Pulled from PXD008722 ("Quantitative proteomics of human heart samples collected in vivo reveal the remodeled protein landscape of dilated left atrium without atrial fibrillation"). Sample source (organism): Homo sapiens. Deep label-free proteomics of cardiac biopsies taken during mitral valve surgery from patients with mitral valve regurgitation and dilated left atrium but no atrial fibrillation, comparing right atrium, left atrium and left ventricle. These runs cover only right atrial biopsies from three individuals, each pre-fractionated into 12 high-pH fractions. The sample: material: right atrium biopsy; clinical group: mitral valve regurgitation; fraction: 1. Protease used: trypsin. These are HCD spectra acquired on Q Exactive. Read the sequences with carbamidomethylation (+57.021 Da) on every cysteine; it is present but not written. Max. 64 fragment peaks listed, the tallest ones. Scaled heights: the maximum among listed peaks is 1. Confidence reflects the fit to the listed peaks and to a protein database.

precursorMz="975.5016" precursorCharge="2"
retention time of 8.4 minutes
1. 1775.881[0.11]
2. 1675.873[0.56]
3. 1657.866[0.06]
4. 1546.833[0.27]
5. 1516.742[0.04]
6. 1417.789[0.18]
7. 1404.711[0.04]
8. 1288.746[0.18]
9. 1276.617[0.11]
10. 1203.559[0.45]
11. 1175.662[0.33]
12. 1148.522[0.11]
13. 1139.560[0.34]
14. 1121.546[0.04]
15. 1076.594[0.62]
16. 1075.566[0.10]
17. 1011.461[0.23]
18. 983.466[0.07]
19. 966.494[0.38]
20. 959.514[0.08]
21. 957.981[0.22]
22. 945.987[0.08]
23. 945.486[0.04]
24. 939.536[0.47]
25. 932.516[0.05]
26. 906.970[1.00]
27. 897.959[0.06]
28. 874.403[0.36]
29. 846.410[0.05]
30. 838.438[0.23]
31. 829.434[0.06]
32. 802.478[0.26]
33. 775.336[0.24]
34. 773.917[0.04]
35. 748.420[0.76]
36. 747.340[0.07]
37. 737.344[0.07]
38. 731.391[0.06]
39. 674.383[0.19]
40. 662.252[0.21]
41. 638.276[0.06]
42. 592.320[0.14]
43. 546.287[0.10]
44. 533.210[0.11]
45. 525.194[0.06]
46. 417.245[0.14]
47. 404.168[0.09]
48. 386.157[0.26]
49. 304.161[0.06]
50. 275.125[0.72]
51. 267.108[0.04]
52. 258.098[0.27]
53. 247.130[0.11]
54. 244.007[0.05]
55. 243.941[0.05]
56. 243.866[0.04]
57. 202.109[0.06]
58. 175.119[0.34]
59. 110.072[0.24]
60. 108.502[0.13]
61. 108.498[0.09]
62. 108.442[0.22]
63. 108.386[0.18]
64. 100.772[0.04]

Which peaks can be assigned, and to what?
175.119,y1+
304.161,y2+
417.245,y3+
546.287,y4+
674.383,y5+
802.478,y6+
939.536,y7+
1076.594,y8+
1175.662,y9+
1288.746,y10+
1417.789,y11+
1546.833,y12+
773.917,y12++
1675.873,y13+
838.438,y13++
906.970,y14++
275.125,b2+
404.168,b3+
533.210,b4+
662.252,b5+
775.336,b6+
874.403,b7+
1011.461,b8+
1148.522,b9+
1276.617,b10+
1404.711,b11+
1775.881,b14+
1657.866,y13-H2O+
829.434,y13-H2O++
897.959,y14-H2O++
386.157,b3-H2O+
247.130,a2+
747.340,a6+
846.410,a7+
983.466,a8+
966.494,prec-H2O++
267.108,HE internal
525.194,HEEE internal
110.072,imm H

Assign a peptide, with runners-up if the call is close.
HHEEEIVHHKKEIER
Probability: 0.99